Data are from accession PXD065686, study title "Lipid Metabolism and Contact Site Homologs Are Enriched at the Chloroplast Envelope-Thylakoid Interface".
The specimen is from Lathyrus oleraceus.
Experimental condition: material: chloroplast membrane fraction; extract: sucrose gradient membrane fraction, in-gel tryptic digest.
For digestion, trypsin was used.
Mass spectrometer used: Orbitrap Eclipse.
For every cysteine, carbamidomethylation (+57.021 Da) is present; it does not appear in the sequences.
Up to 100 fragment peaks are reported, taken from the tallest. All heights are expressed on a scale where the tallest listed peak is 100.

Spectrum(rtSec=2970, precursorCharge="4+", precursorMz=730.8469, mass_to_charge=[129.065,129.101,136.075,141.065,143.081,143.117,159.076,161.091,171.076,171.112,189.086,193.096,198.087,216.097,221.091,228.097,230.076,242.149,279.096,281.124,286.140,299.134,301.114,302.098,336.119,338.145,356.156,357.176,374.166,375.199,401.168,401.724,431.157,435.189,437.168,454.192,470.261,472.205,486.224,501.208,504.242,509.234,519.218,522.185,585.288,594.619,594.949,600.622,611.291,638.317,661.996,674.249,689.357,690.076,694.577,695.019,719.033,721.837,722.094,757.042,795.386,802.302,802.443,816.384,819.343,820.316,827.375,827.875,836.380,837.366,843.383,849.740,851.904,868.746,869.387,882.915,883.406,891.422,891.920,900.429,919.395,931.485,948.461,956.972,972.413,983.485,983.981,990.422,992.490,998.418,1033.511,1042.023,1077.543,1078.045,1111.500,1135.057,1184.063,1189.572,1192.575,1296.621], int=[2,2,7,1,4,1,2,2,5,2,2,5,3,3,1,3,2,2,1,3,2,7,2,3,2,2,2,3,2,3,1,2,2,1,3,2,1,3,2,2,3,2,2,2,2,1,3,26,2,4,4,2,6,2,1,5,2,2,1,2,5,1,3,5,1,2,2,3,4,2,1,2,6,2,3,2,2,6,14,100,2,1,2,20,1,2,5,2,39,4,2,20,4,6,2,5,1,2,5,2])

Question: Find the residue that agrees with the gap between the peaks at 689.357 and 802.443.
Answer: The peaks are 113.086 apart, matching leucine or isoleucine (L/I) with residue mass 113.084.

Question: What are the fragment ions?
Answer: y3 +NNK (375.199); y4 +E (504.242); y6 +GK (689.357); y7 +L (802.443); y7^2+ (401.724); y8 +E (931.485); y10 +EE (1189.572); y15^2+ (816.384); y16^2+ +A (851.904); y17^2+ +P (900.429); y17^3+ (600.622); y18^2+ +L (956.972); y18^3+ (638.317); y19^2+ +A (992.490); y19^3+ (661.996); y20^2+ +V (1042.023); y20^3+ (695.019); y21^2+ +A (1077.543); y22^2+ +N(+0.98) (1135.057); y22^3+ (757.042); y23^2+ +D (1192.575); y23^3+ (795.386); y24^3+ +Y (849.740); y25^3+ +G (868.746); b2 +GA (129.065); b3 +S (216.097); b5 +TG (374.166); y1-18 (129.101); y16-17^2+ (843.383); y17-18^2+ (891.422); y17-17^2+ (891.920); y18-17^2+ (948.461); y19-18^2+ (983.485); y19-17^2+ (983.981); y20-17^2+ (1033.511); y23-17^2+ (1184.063); b3-18 (198.087); b4-18 (299.134); b5-18 (356.156); b6-18 (519.218); b9-18 (820.316); b11-18 (990.422); internal AS-18 (141.065); internal AV-28 (143.117); internal AS (159.076); internal ST-28 (161.091); internal ST-18 (171.076); internal AV (171.112); internal ST (189.086); internal GY-28 (193.096); internal GY (221.091); internal AVA (242.149); internal YD (279.096); internal N(+0.98)AV (286.140); internal DN(+0.98)A (302.098); internal GYD (336.119); internal N(+0.98)AVA (357.176); internal DN(+0.98)AV (401.168); internal TGYD (437.168); imm(Y) (136.075); y21^2+ M+1 (1078.045)

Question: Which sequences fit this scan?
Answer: GASTGYDN(+0.98)AVALPAGGRGDEEELGKENNK
Posterior probability: 0.98

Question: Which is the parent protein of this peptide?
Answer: Oxygen-evolving enhancer protein 1, chloroplastic (PSBO, P14226, Pisum sativum), residues 244 to 272 (not unique: other genes encoding it, 1).